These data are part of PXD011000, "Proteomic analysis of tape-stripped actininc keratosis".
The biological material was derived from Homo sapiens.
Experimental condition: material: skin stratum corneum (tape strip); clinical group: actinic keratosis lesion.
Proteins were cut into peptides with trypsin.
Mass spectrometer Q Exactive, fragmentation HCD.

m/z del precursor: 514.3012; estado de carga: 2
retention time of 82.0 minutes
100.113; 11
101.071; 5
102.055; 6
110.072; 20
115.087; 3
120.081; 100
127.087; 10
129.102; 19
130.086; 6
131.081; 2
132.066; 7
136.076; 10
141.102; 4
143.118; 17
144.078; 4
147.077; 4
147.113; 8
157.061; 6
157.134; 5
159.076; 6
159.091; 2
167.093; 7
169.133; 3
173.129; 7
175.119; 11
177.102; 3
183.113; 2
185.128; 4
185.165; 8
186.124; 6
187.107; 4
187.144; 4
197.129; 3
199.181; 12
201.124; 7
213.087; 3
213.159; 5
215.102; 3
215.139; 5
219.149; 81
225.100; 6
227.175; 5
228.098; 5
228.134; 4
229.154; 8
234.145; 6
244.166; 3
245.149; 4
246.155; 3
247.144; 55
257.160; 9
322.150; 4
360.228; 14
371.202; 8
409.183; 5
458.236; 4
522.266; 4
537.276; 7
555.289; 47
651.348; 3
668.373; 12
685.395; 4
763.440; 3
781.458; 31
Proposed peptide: FVLLPSHSK, probability 99%
Mods: none
Chemical formula: C49H78N12O12
Theoretical neutral mass: 1026.5862 Da
Precursor error: +1.6 ppm
Intensity explained: 68%
Bonds covered: 7 of 8
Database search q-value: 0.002
Residues the ladder does not order: F1-V2
Fragment assignments: 147.113 (y1), 234.145 (y2), 371.202 (y3), 458.236 (y4), 555.289 (y5), 668.373 (y6), 781.458 (y7), 247.144 (b2), 360.228 (b3), 129.102 (y1-H2O), 130.086 (y1-NH3), 537.276 (y5-H2O), 651.348 (y6-NH3), 763.440 (y7-H2O), 219.149 (a2), 185.165 (int. VL-CO), 199.181 (int. LL-CO), 213.159 (int. VL), 225.100 (int. SH), 227.175 (int. LL), 322.150 (int. PSH), 409.183 (int. PSHS), 110.072 (H immonium), 120.081 (F immonium)